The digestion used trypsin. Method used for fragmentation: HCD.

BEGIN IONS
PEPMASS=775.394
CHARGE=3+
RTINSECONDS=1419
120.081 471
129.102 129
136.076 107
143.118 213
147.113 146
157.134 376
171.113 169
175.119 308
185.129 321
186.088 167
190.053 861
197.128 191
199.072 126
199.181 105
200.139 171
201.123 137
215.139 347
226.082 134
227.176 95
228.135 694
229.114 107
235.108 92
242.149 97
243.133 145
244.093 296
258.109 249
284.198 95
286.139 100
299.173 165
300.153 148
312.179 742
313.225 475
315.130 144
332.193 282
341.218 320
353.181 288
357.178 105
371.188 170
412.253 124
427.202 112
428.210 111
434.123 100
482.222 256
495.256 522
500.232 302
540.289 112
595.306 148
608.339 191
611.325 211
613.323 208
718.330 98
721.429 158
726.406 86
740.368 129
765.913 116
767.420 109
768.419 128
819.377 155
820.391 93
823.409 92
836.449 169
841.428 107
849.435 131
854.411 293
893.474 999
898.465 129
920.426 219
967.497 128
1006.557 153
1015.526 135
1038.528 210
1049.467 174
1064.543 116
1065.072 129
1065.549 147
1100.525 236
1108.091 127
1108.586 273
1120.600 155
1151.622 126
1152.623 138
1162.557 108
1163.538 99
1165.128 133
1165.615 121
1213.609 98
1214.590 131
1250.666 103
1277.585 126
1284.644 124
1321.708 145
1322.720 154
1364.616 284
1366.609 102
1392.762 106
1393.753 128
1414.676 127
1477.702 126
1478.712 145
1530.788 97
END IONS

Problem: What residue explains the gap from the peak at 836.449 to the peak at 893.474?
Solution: Taking the difference yields 57.025, in agreement with glycine (G), residue mass 57.021.

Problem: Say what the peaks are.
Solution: 120.081 -> imm F; 129.102 -> y1-H2O; 136.076 -> imm Y; 147.113 -> y1; 215.139 -> a2; 243.133 -> b2; 286.139 -> internal-LGD; 332.193 -> y3; 353.181 -> b3-H2O; 357.178 -> internal-ENL; 371.188 -> b3; 482.222 -> b4-H2O; 495.256 -> y4; 500.232 -> b4; 595.306 -> b5-H2O; 608.339 -> y5; 613.323 -> b5; 721.429 -> y6; 726.406 -> b6; 823.409 -> b7-H2O; 836.449 -> y7; 841.428 -> b7; 893.474 -> y8; 1006.557 -> y9; 1120.600 -> y10; 1414.676 -> b12-NH3

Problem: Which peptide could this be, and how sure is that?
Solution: EIQEILDFSENLGDLIYGQK
Certainty: 99%
Close rivals: n/a
Probable second peptide in the scan: IGGILANELSVDEAALHAAVIAINEAIDHR [z=4] - 171.113 -> b2; 175.119 -> y1; 228.135 -> b3; 312.179 -> y2; 341.218 -> b4; 427.202 -> y3; 540.289 -> y4; 611.325 -> y5; 740.368 -> y6; 768.419 -> b8; 854.411 -> y7; 967.497 -> y8; 1038.528 -> y9; 1151.622 -> y10; 1392.762 -> y13